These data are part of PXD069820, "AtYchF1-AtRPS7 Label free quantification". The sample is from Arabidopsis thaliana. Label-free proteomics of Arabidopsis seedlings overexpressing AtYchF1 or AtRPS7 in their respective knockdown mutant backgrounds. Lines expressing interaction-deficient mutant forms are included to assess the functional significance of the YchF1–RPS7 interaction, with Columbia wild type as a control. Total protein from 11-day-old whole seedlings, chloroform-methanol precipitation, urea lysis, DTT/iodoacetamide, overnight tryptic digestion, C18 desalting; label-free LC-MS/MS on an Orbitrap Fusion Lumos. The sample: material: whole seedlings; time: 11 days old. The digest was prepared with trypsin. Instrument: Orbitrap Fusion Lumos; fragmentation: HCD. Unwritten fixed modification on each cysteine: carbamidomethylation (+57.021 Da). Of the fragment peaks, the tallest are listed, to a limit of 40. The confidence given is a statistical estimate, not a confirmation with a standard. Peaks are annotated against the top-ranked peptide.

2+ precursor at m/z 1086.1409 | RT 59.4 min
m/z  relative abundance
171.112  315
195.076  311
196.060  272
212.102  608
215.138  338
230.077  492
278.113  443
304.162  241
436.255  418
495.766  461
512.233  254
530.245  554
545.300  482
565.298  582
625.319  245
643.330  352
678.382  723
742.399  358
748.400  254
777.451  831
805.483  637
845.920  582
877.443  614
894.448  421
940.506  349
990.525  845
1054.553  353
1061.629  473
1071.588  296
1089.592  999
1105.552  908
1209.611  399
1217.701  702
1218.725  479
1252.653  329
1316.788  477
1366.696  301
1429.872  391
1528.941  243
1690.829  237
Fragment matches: y7+ 805.483 | y10+ +GAK 1061.629 | y13+ +VGV 1316.788 | y14+ +I 1429.872 | y15+ +V 1528.941 | b2+ +TL 215.138 | b5+ +EAD 530.245 | b6+ +I 643.330 | b7+ +V 742.399 | b5-H2O+ 512.233 | b6-H2O+ 625.319
Peptide matches:
#1 TLEADIVIVGVGAKPLTSLFK (fairly confident)
Precursor error: +2.7 ppm
Matched intensity: 23%
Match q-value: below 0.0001
Precursor neutral mass: 2170.267 Da